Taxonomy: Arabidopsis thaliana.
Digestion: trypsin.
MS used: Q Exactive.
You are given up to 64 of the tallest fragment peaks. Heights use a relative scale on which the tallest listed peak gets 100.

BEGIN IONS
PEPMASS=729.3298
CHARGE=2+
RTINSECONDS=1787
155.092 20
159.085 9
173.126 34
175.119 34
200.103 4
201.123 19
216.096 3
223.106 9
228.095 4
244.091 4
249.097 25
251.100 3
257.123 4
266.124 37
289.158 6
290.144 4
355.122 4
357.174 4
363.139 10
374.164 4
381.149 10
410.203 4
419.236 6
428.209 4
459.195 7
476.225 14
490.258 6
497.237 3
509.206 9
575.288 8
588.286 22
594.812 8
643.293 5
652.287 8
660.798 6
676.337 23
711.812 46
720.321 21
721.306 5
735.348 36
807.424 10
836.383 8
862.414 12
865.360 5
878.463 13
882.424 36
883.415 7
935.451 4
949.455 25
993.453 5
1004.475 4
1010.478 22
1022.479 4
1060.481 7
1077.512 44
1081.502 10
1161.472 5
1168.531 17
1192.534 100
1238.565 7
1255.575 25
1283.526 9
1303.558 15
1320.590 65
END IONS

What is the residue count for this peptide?
It has 11 residues.

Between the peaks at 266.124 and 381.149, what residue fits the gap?
Taking the difference yields 115.025, in agreement with aspartate (D), residue mass 115.027.

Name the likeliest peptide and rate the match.
HQDQSWTVWDR, probability 0.99

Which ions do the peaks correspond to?
1192.534,y9
1320.590,y10
1077.512,y8
266.124,b2
175.119,y1
249.097,b2-NH3
949.455,y7
676.337,y5
720.321,parent-H2O(2+)
1168.531,b9
1303.558,y10-NH3
476.225,y3
862.414,y6
363.139,b3-H2O
381.149,b3
1283.526,b10
509.206,b4
652.287,y10-NH3(2+)
575.288,y4
1060.481,y8-NH3
459.195,y3-NH3
660.798,y10(2+)
865.360,b7-H2O
290.144,y2
244.091,internal-QD
216.096,internal-QS
Probable co-eluting peptide: SISSAQFFGNQNR [z=2] - b2 201.123, y2 289.158, y5 588.286, y6 735.348, y8 1010.478, y11 1255.575